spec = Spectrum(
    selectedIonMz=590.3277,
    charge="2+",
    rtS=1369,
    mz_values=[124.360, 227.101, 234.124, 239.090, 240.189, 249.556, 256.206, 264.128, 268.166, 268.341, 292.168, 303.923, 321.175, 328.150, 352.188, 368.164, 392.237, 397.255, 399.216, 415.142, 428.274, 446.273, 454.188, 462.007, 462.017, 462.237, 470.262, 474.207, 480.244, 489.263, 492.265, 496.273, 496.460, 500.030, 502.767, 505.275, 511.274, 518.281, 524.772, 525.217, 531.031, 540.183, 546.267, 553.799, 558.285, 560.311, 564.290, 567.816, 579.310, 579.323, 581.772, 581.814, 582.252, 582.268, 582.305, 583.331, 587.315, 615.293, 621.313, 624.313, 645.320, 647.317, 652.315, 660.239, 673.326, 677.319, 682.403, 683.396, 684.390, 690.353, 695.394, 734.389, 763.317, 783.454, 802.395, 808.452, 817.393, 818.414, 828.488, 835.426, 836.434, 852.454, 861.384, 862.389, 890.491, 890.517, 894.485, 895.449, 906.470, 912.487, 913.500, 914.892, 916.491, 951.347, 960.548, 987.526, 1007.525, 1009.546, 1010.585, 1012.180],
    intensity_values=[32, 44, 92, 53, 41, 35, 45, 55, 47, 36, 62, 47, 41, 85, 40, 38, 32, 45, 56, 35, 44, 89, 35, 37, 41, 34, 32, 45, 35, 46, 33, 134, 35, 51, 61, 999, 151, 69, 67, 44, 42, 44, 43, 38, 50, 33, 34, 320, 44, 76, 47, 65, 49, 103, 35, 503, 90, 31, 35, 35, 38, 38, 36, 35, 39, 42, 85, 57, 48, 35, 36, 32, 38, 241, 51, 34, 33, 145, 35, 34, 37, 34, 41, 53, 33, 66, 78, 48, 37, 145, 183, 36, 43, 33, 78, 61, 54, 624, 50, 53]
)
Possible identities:
  (+57.02)-LPETVHTAVR: favoured
Neutral mass: 1178.641 Da
Explained peaks: y4 = 446.273, y5 = 583.331, y5²⁺ = 292.168, y6 = 682.403, y7 = 783.454, y8 = 912.487, y9 = 1009.546, y9²⁺ = 505.275, b2 = 268.166, b6 = 734.389, b7 = 835.426, b8 = 906.470, y8-H2O = 894.485, y8-NH3 = 895.449, y9-H2O²⁺ = 496.273, b4-H2O = 480.244, b5-H2O = 579.310, b9-H2O = 987.526, parent-NH3²⁺ = 581.814, int PE = 227.101, int PET = 328.150

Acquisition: The sample material stems from Homo sapiens. Conditions of this sample: strain: FreeStyle 293-F; material: cells; treatment: glucagon (1-29); dose: 1 µM; time: 10 min. Cleavage enzyme: trypsin.